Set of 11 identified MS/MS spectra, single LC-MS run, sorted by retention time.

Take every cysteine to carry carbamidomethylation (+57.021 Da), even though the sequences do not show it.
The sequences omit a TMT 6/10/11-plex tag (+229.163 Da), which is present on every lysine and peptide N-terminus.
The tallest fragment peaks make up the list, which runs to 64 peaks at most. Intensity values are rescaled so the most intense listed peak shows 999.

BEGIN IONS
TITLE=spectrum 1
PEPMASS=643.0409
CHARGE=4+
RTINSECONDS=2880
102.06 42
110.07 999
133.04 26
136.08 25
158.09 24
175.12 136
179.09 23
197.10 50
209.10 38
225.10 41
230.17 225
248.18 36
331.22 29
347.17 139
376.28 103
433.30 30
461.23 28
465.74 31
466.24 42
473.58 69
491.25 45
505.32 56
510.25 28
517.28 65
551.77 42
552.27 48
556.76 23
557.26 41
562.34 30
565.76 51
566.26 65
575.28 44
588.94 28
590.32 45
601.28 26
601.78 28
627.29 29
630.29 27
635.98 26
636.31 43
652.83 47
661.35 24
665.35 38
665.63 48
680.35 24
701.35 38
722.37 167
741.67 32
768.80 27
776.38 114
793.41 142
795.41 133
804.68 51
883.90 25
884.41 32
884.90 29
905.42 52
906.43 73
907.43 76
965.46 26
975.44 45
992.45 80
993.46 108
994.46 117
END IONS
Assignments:
175.12: y1 +R
347.17: y3 +GD
575.28: y5 +ID
768.80: y14^2+
517.28: b5^2+
473.58: b9^3+
588.94: b12^3+ +ACD
627.29: b13^3+ +D
665.63: b14^3+ +D
741.67: b16^3+ +ID
158.09: y1-NH3
701.35: b9-NH3^2+
133.04: immonium C(cam)
230.17: intact tag
Candidates, best first:
1) DTDKDGRGDACDDDIDGDR | 90%
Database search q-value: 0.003 | Measured neutral mass: 2568.134 Da

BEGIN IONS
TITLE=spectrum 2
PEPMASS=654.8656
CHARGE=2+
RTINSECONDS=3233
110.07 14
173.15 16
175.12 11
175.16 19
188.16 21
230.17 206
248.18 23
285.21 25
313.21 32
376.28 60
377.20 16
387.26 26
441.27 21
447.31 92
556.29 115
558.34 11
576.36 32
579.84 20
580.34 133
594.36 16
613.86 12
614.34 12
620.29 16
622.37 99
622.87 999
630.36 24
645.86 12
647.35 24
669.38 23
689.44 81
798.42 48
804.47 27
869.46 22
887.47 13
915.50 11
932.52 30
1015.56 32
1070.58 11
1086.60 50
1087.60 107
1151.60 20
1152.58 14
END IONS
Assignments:
376.28: y1 +K
447.31: y2 +A
576.36: y3 +E
689.44: y4 +L
804.47: y5 +D
932.52: y6 +Q
377.20: b1 +M[+15.9949]
620.29: b3 +QD
558.34: y3-H2O
915.50: y6-NH3
441.27: b2-CH4SO
556.29: b3-CH4SO
669.38: b4-CH4SO
798.42: b5-CH4SO
869.46: b6-CH4SO
622.87: prec-CH4SO^2+
645.86: prec-H2O^2+
230.17: intact tag
Candidates, best first:
1) M[+15.9949]QDLEAK | 90%
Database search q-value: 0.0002 | Measured neutral mass: 1307.717 Da

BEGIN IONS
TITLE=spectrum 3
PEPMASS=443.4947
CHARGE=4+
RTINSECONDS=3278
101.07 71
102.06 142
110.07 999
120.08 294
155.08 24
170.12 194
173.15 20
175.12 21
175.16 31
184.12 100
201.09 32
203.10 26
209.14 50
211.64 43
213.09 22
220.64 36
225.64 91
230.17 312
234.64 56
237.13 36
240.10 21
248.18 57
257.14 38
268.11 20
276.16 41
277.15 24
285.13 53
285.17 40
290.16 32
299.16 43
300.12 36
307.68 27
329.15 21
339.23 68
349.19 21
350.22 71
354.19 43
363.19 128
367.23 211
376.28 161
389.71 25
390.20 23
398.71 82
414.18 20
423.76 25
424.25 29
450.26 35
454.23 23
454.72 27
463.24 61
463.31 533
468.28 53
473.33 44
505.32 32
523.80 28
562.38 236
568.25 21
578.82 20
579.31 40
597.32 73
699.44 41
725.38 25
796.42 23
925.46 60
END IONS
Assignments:
376.28: y1 +K
463.31: y2 +S
562.38: y3 +V
699.44: y4 +H
350.22: y4^2+
423.76: y5^2+ +F
523.80: y7^2+ +AE
367.23: b1 +H
184.12: b1^2+
468.28: b2 +T
234.64: b2^2+
597.32: b3 +E
299.16: b3^2+
725.38: b4 +Q
363.19: b4^2+
796.42: b5 +A
398.71: b5^2+
925.46: b6 +E
463.24: b6^2+
578.82: y8-H2O^2+
450.26: b2-H2O
225.64: b2-H2O^2+
579.31: b3-H2O
290.16: b3-H2O^2+
354.19: b4-H2O^2+
389.71: b5-H2O^2+
390.20: b5-NH3^2+
454.23: b6-H2O^2+
454.72: b6-NH3^2+
339.23: a1
201.09: internal-AE
209.14: internal-HV-CO
237.13: internal-HV
257.14: internal-FH-CO
285.13: internal-FH
329.15: internal-EQA
414.18: internal-EFH
101.07: immonium Q
102.06: immonium E
110.07: immonium H
120.08: immonium F
230.17: intact tag
Candidates, best first:
1) HTEQAEFHVSK | 99%
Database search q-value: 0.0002 | Measured neutral mass: 1769.950 Da

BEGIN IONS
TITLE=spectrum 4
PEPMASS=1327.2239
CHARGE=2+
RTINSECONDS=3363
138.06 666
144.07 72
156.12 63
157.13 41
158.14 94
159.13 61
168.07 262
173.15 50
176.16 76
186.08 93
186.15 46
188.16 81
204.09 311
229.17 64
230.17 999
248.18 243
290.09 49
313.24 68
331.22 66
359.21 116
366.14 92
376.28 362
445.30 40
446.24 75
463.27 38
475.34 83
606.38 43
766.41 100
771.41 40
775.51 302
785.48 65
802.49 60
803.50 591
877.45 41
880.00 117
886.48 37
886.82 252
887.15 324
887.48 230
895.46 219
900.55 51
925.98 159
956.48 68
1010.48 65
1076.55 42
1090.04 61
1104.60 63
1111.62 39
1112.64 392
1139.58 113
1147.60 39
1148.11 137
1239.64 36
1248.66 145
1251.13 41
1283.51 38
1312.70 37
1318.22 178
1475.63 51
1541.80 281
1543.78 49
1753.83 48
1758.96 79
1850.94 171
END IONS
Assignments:
376.28: y1 +K
475.34: y2 +V
606.38: y3 +M
766.41: y4 +C
895.46: y5 +E
1010.48: y6 +D
1541.80: y9 +SSK
771.41: y9^2+
877.45: y11^2+ +PD
1850.94: y12 +P
925.98: y12^2+
1104.60: y13^2+ +K
1148.11: y14^2+ +S
359.21: b1 +E
446.24: b2 +S
803.50: b3 +K
900.55: b4 +P
1112.64: b6 +PD
1758.96: b10
880.00: b10^2+
1090.04: b13^2+ +ECM
1139.58: b14^2+ +V
785.48: b3-H2O
331.22: a1
775.51: a3
1318.22: prec-H2O^2+
445.30: internal-SK
230.17: intact tag
Candidates, best first:
1) ESKPPDSSKDECMVK | 99%
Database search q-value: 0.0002 | Measured neutral mass: 2652.433 Da

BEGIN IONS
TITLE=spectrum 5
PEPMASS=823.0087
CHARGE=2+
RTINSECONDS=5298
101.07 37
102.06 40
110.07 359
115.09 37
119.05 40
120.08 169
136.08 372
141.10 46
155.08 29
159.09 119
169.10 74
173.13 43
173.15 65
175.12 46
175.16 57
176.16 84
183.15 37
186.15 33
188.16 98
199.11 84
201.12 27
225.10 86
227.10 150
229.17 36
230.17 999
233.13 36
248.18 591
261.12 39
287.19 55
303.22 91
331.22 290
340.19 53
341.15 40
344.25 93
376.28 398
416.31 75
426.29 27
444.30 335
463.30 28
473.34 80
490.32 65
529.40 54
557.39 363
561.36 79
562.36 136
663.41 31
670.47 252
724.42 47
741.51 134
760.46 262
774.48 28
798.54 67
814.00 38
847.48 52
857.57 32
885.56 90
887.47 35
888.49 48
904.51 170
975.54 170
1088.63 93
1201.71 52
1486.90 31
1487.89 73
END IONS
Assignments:
376.28: y1 +K
562.36: y2 +W
663.41: y3 +T
760.46: y4 +P
847.48: y5 +S
904.51: y6 +G
975.54: y7 +A
1088.63: y8 +L
1201.71: y9 +L
331.22: b1 +T
444.30: b2 +L
557.39: b3 +L
670.47: b4 +L
741.51: b5 +A
885.56: b7 +GS
887.47: y6-NH3
426.29: b2-H2O
303.22: a1
416.31: a2
529.40: a3
814.00: prec-H2O^2+
199.11: internal-PT
159.09: immonium W
230.17: intact tag
Candidates, best first:
1) TLLLAGSPTWK | 99%
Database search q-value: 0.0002 | Measured neutral mass: 1644.003 Da

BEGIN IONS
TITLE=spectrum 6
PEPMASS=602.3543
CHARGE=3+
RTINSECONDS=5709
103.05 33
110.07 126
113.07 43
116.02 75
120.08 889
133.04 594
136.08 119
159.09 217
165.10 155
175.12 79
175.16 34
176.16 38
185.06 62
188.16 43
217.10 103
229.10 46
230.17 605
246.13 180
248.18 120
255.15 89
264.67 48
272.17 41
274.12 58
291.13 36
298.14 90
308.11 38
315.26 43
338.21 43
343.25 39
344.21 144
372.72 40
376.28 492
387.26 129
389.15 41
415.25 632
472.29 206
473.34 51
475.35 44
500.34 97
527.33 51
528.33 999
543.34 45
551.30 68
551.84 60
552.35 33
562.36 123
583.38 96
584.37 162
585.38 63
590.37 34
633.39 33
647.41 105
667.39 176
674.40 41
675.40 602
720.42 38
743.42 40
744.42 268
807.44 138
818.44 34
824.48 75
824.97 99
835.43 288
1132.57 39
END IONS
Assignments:
175.12: y1 +R
272.17: y2 +P
343.25: b1 +I
667.39: b7^2+
255.15: y2-NH3
315.26: a1
120.08: immonium F
230.17: intact tag
Candidates, best first:
1) IEELFKDLSPR | 90%
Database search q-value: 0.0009 | Measured neutral mass: 1804.041 Da

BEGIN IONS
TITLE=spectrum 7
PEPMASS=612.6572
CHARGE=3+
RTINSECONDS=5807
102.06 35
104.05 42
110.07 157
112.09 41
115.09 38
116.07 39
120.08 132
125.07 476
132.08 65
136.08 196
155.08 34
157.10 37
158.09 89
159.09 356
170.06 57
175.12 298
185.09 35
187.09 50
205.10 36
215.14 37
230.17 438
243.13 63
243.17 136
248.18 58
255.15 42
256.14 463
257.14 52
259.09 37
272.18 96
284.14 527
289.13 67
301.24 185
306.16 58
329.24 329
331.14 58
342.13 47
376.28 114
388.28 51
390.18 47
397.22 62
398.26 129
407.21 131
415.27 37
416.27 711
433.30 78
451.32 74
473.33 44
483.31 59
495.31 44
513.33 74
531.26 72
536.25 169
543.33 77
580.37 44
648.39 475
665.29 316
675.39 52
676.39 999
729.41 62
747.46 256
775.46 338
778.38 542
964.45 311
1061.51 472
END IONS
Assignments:
175.12: y1 +R
306.16: y2 +M
407.21: y3 +T
536.25: y4 +E
665.29: y5 +E
778.38: y6 +I
964.45: y7 +W
1061.51: y8 +P
531.26: y8^2+
329.24: b1 +V
416.27: b2 +S
513.33: b3 +P
676.39: b4 +Y
775.46: b5 +V
158.09: y1-NH3
289.13: y2-NH3
390.18: y3-NH3
398.26: b2-H2O
495.31: b3-H2O
301.24: a1
388.28: a2
648.39: a4
747.46: a5
157.10: internal-SP-CO
185.09: internal-SP
215.14: internal-IE-CO
243.13: internal-IE
256.14: internal-PW-CO
259.09: internal-EE
284.14: internal-PW
397.22: internal-PWI
102.06: immonium E
104.05: immonium M
112.09: immonium R-NH3
136.08: immonium Y
159.09: immonium W
230.17: intact tag
Candidates, best first:
1) VSPYVPWIEETMR | 99%
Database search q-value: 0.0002 | Measured neutral mass: 1834.950 Da

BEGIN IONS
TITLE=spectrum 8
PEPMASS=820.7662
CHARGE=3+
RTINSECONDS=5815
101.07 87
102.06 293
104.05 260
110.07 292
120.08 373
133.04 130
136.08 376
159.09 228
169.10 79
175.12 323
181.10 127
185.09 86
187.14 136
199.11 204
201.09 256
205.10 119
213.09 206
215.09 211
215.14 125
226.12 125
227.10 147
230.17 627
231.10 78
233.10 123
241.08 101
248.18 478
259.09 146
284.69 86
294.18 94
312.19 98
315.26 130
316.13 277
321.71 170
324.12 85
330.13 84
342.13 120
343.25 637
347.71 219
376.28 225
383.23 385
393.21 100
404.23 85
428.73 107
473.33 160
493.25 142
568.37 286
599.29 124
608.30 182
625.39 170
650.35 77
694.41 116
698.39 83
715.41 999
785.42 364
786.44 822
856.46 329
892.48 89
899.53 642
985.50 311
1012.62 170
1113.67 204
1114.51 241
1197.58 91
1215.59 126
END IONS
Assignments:
175.12: y1 +R
404.23: y4 +AAS
715.41: y7 +PTL
786.44: y8 +A
899.53: y9 +L
1012.62: y10 +L
1113.67: y11 +T
343.25: b1 +L
568.37: b3 +PQ
625.39: b4 +G
785.42: b5 +C
698.39: y7-NH3
315.26: a1
294.18: internal-PTL-H2O
312.19: internal-PTL
383.23: internal-LAPT
101.07: immonium Q
102.06: immonium E
104.05: immonium M
133.04: immonium C(cam)
230.17: intact tag
Candidates, best first:
1) LPQGCGEQTM[+15.9949]TLLAPTLAASR | 99%
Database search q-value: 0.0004 | Measured neutral mass: 2459.277 Da

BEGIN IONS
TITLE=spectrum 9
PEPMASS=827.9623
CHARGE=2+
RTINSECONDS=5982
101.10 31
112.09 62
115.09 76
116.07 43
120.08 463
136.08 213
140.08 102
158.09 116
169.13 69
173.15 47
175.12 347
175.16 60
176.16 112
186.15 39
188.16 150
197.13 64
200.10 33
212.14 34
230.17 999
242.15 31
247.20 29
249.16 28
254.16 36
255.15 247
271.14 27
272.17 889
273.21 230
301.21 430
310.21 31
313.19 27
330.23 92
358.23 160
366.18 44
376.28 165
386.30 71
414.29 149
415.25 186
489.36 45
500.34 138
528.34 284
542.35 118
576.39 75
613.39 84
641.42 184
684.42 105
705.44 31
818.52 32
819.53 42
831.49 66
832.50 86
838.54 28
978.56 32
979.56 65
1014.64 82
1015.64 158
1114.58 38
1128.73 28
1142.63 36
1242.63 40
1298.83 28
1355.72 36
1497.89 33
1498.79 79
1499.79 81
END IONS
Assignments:
175.12: y1 +R
272.17: y2 +P
301.21: b1 +A
414.29: b2 +I
542.35: b3 +Q
613.39: b4 +A
684.42: b5 +A
831.49: b6 +F
978.56: b7 +F
158.09: y1-NH3
254.16: y2-H2O
255.15: y2-NH3
273.21: a1
386.30: a2
200.10: internal-QA
242.15: internal-IQ
271.14: internal-QAA
313.19: internal-IQA
366.18: internal-AFF
112.09: immonium R-NH3
120.08: immonium F
136.08: immonium Y
230.17: intact tag
Candidates, best first:
1) AIQAAFFYLEPR | 99%
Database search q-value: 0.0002 | Measured neutral mass: 1653.910 Da
Probably co-isolated: QGLLPVLESLK (2+), giving y1 376.28, b2 415.25, y2 489.36, b3 528.34, y3 576.39, b4 641.42, y4 705.44, y5 818.52, y7 1014.64

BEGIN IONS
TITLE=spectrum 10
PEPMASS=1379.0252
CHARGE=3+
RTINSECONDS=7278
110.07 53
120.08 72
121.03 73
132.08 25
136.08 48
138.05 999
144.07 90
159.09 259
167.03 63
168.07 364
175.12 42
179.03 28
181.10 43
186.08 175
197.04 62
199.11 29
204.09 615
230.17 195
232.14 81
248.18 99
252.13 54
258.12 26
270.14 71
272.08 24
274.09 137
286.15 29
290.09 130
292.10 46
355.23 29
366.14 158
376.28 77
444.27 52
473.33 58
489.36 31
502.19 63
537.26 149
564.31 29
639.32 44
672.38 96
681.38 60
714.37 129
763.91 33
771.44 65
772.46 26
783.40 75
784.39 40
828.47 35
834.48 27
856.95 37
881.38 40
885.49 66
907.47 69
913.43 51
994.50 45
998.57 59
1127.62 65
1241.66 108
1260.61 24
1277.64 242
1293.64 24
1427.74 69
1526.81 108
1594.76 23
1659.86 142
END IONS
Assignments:
175.12: y1 +R
681.38: y5
907.47: y7 +PE
994.50: y8 +S
1277.64: y10 +PW
639.32: y10^2+
1659.86: y14
444.27: b2 +VD
672.38: b4 +LD
771.44: b5 +V
828.47: b6 +G
885.49: b7 +G
998.57: b8 +L
1127.62: b9 +E
1241.66: b10 +N
1427.74: b11 +W
1526.81: b12 +V
286.15: y2-NH3
1260.61: y10-NH3
252.13: internal-PTA-H2O
270.14: internal-PTA
502.19: internal-WAED
110.07: immonium H
120.08: immonium F
159.09: immonium W
230.17: intact tag
Candidates, best first:
1) VDLDVGGLENWVWAEDMAFVPTAIPWSPEHQIQR | 90%
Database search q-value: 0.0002 | Measured neutral mass: 4134.054 Da

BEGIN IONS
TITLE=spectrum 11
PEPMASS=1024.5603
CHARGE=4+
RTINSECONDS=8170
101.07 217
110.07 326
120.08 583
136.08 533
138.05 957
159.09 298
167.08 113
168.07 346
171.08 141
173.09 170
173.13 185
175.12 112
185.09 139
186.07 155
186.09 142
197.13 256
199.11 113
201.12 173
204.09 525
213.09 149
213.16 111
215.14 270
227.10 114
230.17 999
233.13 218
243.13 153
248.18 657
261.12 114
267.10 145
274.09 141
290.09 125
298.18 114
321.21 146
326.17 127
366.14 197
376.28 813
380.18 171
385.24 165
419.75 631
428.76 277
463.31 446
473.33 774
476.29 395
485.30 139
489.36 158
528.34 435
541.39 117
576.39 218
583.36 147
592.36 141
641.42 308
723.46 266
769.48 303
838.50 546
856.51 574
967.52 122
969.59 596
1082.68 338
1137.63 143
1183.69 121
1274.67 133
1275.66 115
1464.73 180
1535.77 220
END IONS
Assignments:
376.28: y1 +K
463.31: y2 +S
576.39: y3 +L
723.46: y4 +F
838.50: y5 +D
419.75: y5^2+
967.52: y6 +E
1137.63: y8 +GL
528.34: b3 +LGQ
641.42: b4 +L
769.48: b5 +Q
856.51: b6 +S
969.59: b7 +I
1082.68: b8 +I
1464.73: y11-CH4SO
1535.77: y12-CH4SO
101.07: immonium Q
120.08: immonium F
230.17: intact tag
Candidates, best first:
1) LGQLQSIITATSANAELVLETLAEM[+15.9949]DGLEDFLSK | 90%
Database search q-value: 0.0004 | Measured neutral mass: 4094.212 Da

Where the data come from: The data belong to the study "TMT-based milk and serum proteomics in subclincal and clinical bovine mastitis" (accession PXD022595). Biological source: Bos taurus. Recorded for this sample: material: serum. Proteins were digested with trypsin. Note that the instrument was Q Exactive.